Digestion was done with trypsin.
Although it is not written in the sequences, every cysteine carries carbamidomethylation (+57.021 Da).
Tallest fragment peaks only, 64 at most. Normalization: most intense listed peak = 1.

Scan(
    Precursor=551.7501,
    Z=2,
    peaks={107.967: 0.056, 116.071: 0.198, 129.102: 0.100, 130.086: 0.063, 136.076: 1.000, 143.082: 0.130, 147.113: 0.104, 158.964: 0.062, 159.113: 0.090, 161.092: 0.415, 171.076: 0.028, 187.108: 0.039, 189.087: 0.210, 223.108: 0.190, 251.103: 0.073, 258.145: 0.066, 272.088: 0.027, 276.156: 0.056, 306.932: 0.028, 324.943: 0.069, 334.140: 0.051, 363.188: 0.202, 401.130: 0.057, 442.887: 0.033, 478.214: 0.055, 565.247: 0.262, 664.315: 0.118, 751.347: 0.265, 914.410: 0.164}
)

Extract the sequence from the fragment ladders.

The precursor at m/z 551.7501, charge 2+, has a neutral mass of 1101.486 Da.

The y series is read from the C-terminus and starts from water plus a proton (19.018):
y1 147.113: +128.095 = K
y2 276.156: +129.043 = E
y3 363.188: +87.032 = S
y4 478.214: +115.026 = D
y5 565.247: +87.033 = S
y6 664.315: +99.068 = V
y7 751.347: +87.032 = S
y8 914.410: +163.063 = Y
Going from the last y ion to the whole peptide (MH+): 188.08 = a gap that could be S + T

Partial sequence: [188.08]YSVSDSEK.

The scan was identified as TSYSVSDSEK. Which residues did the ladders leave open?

TS accounts for the 188.08 gap (calc. 188.080).
Total: 1101.483 Da calculated, 1101.486 Da from the precursor.

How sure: 0.99
Peaks accounted for: 136.076 -> imm Y | 161.092 -> a2 | 751.347 -> y7 | 565.247 -> y5 | 189.087 -> b2 | 363.188 -> y3 | 223.108 -> int SY-CO | 914.410 -> y8 | 664.315 -> y6 | 147.113 -> y1 | 129.102 -> y1-H2O | 159.113 -> int SV-CO | 251.103 -> int SY | 258.145 -> y2-H2O | 130.086 -> y1-NH3 | 276.156 -> y2 | 478.214 -> y4 | 334.140 -> b3-H2O | 187.108 -> int SV | 171.076 -> b2-H2O